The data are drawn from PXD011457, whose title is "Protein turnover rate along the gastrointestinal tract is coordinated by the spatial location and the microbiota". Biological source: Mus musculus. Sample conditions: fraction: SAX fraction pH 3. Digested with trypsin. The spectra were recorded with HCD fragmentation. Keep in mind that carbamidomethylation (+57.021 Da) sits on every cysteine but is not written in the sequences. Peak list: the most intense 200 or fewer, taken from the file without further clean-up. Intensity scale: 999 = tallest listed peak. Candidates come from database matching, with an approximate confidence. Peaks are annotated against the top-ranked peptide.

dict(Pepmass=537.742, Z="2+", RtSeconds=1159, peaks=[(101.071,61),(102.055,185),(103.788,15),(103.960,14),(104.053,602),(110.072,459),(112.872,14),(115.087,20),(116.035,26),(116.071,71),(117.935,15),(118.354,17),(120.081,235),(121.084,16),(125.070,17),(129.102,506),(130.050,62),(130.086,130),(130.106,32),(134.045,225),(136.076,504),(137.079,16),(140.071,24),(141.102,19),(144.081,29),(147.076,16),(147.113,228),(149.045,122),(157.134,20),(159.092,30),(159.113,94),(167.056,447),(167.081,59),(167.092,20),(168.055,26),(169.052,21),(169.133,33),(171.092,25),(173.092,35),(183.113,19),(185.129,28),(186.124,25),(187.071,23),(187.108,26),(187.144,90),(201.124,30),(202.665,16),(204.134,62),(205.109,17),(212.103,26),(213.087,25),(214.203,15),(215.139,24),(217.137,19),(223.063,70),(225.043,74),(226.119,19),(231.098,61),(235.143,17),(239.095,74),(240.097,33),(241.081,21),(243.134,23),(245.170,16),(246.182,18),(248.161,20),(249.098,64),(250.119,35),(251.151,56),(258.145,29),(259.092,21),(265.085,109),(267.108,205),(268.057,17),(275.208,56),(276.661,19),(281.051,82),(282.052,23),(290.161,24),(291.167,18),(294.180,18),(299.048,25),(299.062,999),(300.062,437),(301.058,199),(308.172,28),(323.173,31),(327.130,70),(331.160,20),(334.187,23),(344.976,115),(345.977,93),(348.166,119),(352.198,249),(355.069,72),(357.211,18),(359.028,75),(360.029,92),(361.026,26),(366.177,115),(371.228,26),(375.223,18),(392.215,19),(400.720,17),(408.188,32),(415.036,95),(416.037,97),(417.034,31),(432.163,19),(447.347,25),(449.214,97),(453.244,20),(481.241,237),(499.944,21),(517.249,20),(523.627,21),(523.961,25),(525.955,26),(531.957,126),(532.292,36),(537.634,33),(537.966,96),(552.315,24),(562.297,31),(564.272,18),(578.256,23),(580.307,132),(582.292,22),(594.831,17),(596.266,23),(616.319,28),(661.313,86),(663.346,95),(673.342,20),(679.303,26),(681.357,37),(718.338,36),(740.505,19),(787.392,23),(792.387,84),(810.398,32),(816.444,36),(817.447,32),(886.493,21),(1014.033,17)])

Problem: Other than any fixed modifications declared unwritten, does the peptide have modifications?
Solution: No, none.

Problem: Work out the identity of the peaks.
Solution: y1 134.045 | y2 265.085 | b2 215.139 | b3 352.198 | b4 481.241 | b5 580.307 | b6 681.357 | b7 810.398 | y1-18 116.035 | b3-18 334.187 | b5-18 562.297 | b6-18 663.346 | b7-18 792.387 | a2 187.144 | a4 453.244 | a5 552.315 | internal-HEV-18 348.166 | internal-HEV 366.177 | E immonium 102.055 | M immonium 104.053 | H immonium 110.072

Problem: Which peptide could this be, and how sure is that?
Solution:
1. TIHEVTEMD	0.99